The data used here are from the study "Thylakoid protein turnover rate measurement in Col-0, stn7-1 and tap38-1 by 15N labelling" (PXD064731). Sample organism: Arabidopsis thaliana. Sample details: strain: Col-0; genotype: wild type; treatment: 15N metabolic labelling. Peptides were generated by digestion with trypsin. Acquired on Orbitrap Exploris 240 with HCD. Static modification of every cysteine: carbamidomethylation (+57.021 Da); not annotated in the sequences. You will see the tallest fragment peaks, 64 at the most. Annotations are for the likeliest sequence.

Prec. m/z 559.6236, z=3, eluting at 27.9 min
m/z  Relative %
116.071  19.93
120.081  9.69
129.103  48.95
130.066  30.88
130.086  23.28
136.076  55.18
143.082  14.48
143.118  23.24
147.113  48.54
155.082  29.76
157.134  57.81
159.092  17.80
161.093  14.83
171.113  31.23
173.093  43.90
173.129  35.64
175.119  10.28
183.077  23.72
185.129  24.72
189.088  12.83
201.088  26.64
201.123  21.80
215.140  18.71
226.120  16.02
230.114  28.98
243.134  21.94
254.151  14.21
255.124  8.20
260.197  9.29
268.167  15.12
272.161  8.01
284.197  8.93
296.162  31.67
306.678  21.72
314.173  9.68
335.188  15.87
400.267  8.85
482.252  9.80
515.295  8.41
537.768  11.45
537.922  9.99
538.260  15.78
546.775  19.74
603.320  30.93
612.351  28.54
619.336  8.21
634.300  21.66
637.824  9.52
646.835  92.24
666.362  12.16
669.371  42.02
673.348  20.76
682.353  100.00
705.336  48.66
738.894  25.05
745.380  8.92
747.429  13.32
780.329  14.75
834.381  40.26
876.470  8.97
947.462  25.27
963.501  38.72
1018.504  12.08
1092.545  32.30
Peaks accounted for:
147.11  y1
260.20  y2
619.34  y5
747.43  y6
876.47  y7
963.50  y8
482.25  y8²⁺
1092.55  y9
546.78  y9²⁺
603.32  y10²⁺
646.84  y11²⁺
682.35  y12²⁺
738.89  y13²⁺
201.09  b2
314.17  b3
129.10  y1-H2O
130.09  y1-NH3
537.77  y9-H2O²⁺
538.26  y9-NH3²⁺
637.82  y11-H2O²⁺
673.35  y12-H2O²⁺
183.08  b2-H2O
296.16  b3-H2O
173.09  a2
157.13  int(AL-CO)
173.13  int(SL-CO)
185.13  int(AL)
201.12  int(SL)
215.14  int(TI)
243.13  int(LE)
254.15  int(LAS-H2O)
272.16  int(LAS)
Suggested sequence: EALASLESQ(+0.98)KEETIK
Reliability: 0.99
Mods: deamidation on Q9
Elemental formula: C71H121N17O29
Theoretical neutral mass: 1675.8516 Da
Explained intensity: 58%